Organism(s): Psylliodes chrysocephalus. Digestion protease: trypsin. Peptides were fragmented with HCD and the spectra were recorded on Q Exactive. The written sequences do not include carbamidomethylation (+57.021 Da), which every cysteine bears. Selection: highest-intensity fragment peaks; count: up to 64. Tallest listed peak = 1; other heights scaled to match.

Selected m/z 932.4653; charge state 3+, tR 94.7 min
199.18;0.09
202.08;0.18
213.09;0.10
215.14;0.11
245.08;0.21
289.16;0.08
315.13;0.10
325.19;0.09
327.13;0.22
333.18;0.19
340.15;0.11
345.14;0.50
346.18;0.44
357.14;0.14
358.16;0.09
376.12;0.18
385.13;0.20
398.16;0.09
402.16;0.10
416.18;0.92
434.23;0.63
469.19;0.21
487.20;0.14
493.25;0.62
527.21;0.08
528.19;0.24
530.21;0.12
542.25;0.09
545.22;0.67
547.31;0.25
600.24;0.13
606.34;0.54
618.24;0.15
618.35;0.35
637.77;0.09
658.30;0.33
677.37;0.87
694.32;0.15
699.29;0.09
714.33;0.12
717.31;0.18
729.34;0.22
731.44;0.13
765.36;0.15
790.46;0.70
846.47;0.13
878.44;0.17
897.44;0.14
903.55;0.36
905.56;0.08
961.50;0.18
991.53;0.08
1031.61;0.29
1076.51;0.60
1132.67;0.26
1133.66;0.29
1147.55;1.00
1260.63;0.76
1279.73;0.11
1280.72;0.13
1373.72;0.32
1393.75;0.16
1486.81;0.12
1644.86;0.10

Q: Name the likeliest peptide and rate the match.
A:
  (+42.01)-TSNAELACVYSALILADDDIAITGEK: 0.90

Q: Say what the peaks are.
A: 202.08: int. SN | 213.09: b2-H2O | 215.14: int. IT | 315.13: int. NAE | 327.13: b3-H2O | 333.18: y3 | 345.14: b3 | 402.16: int. SNAE | 416.18: b4 | 434.23: y4 | 527.21: b5-H2O | 528.19: b5-NH3 | 545.22: b5 | 547.31: y5 | 618.35: y6 | 658.30: b6 | 729.34: b7 | 1076.51: y10 | 1147.55: y11 | 1260.63: y12 | 1373.72: y13 | 1486.81: y14 | 1644.86: y16

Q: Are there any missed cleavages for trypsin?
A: No site was missed.

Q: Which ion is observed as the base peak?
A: m/z 1147.55 is due to y11, that is, the last 11 residues (ADDDIAITGEK), charge 1+.

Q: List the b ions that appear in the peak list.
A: b3, b4, b5, b6 and b7.